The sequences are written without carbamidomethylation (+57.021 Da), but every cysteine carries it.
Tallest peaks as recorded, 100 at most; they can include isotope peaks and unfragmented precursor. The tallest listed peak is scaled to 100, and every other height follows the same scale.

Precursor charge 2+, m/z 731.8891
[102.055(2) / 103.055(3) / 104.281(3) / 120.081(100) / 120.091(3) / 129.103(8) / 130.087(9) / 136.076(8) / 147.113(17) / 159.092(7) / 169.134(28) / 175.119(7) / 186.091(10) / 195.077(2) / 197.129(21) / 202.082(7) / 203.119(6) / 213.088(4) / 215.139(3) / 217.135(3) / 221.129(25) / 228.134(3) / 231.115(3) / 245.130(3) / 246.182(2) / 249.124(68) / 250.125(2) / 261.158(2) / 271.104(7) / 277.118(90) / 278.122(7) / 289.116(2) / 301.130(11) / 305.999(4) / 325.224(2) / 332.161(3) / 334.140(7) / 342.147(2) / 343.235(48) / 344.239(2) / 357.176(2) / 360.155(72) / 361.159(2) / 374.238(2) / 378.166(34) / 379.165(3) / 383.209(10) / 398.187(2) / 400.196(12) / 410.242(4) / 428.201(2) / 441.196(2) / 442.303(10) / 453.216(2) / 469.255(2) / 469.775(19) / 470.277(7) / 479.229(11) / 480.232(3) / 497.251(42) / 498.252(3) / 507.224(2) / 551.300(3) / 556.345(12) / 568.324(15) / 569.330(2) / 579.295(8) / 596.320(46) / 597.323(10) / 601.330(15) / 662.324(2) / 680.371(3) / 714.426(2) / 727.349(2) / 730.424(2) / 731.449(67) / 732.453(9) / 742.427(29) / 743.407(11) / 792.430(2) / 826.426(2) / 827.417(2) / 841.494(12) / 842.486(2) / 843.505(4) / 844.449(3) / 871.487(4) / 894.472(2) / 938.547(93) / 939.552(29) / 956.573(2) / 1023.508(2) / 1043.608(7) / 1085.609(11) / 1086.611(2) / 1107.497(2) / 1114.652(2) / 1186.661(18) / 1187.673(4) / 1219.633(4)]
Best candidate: FETFPVWNVPVK
Probability: 99%
Elemental formula: C73H103N15O17 | Theoretical neutral mass: 1461.7656 Da | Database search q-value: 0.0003 | Source protein: UPF0371 protein CD630_08980 (CD630_08980, Q18A92) | Residues: 204-215 | Taxon: Clostridioides difficile | Stretches of unproven order: F1-E2
Marked peaks: y1 at 147.113 | y2 at 246.182 | y3 at 343.235 | y4 at 442.303 | y5 at 556.345 | y6 at 742.427 | y7 at 841.494 | y8 at 938.547 | y8^2 at 469.775 | y9 at 1085.609 | y10 at 1186.661 | b2 at 277.118 | b3 at 378.166 | y1-H2O at 129.103 | y1-NH3 at 130.087 | y3-H2O at 325.224 | b3-H2O at 360.155 | b4-H2O at 507.224 | a2 at 249.124 | internal-PV-CO at 169.134 | internal-PV at 197.129 | internal-FP-CO at 217.135 | internal-FP at 245.130 | internal-WN at 301.130 | internal-PVW at 383.209 | internal-VWN at 400.196 | internal-NVPV at 410.242 | internal-PVWN at 497.251 | internal-PVWNV at 596.320 | Imm-E at 102.055 | Imm-F at 120.081 | Imm-W at 159.092 | a2 M+1 at 250.125 | b2 M+1 at 278.122 | y3 M+1 at 344.239 | b3-H2O M+1 at 361.159 | y8^2 M+1 at 470.277 | internal-PVWN M+1 at 498.252 | internal-PVWNV M+1 at 597.323 | y8 M+1 at 939.552 | y9 M+1 at 1086.611 | y10 M+1 at 1187.673

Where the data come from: Source species: Clostridioides difficile 630. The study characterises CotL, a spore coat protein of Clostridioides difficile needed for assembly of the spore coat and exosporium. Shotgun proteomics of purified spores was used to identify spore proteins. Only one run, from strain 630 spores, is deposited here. The sample: strain: 630; material: spores; extract: total spore proteins, urea 8 M. Peptides were produced with trypsin as the protease. Instrument used: Q Exactive HF. Fragmentation used: HCD.